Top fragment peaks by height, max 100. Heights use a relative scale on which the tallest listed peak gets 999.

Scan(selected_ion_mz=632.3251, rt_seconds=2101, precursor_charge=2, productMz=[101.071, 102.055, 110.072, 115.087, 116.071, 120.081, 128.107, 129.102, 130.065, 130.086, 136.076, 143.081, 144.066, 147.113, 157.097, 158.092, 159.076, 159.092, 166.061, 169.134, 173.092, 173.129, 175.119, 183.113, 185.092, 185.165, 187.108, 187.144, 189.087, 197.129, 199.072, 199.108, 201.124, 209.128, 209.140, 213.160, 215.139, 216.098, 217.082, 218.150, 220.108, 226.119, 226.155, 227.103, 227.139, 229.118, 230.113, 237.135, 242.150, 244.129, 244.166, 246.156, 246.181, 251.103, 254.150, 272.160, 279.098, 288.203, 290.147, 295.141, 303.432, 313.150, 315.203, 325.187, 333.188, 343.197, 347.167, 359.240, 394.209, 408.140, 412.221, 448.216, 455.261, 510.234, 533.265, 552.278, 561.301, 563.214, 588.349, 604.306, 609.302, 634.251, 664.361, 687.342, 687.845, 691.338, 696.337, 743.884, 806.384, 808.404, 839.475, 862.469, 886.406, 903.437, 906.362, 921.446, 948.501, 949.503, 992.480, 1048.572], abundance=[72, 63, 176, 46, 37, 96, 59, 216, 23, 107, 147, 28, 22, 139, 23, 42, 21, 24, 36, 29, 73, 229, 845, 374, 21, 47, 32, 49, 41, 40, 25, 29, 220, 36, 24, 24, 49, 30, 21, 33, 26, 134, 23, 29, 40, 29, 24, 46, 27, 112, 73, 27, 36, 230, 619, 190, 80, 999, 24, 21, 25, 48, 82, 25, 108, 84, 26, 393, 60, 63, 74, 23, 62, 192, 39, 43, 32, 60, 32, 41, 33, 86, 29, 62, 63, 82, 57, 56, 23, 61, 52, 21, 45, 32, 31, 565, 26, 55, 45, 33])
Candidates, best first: {"VTAAPQSVC[Trioxidation]ALR": "90%"}
Elemental formula: C51H90N16O19S
Theoretical neutral mass: 1262.6289 Da
Error: +5.3 ppm
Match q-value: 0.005
From protein: Alpha-2-macroglobulin (A2M, P01023)
Organism: Homo sapiens
Observed mass: 1262.636 Da
Residues the ladder does not order: V1-T2, P5-Q6
Fragment matches: immonium Q 101.07, internal-AA-CO 115.09, internal-AA 143.08, y1-NH3 158.09, internal-TA 173.09, a2 173.13, y1 175.12, b2-H2O 183.11, internal-SV 187.11, b2 201.12, internal-QS 216.10, internal-PQ 226.12, internal-TAA 244.13, a3 244.17, b3-H2O 254.15, b3 272.16, y2 288.20, internal-PQS-H2O 295.14, internal-PQS 313.15, a4 315.20, b4-H2O 325.19, b4 343.20, y3 359.24, internal-PQSV 412.22, y4 510.23, internal-PQSVC[Trioxidation] 563.21, y5 609.30, internal-PQSVC[Trioxidation]A 634.25, y6 696.34, y7-H2O 806.38, y8-H2O 903.44, y8 921.45, y9 992.48

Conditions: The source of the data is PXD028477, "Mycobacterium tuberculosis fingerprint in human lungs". Species in the dataset: Homo sapiens and Mycobacterium tuberculosis H37Rv. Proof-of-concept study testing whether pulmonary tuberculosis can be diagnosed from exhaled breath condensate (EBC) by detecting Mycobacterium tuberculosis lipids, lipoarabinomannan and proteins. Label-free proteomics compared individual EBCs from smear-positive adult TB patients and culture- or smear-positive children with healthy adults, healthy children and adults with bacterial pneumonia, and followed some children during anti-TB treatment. EBC lyophilised; 35 µg protein in 5% SDS, TCEP/chloroacetamide, S-Trap trypsin digestion; nanoLC C18 50 cm, 60 min gradient, Q Exactive HF-X DDA top12 HCD; Mascot search against human and M. tuberculosis H37Rv. Conditions of this sample: material: exhaled breath condensate; extract: total protein, trypsin digest. Proteolysis was carried out with trypsin. Data acquired on Q Exactive HF-X.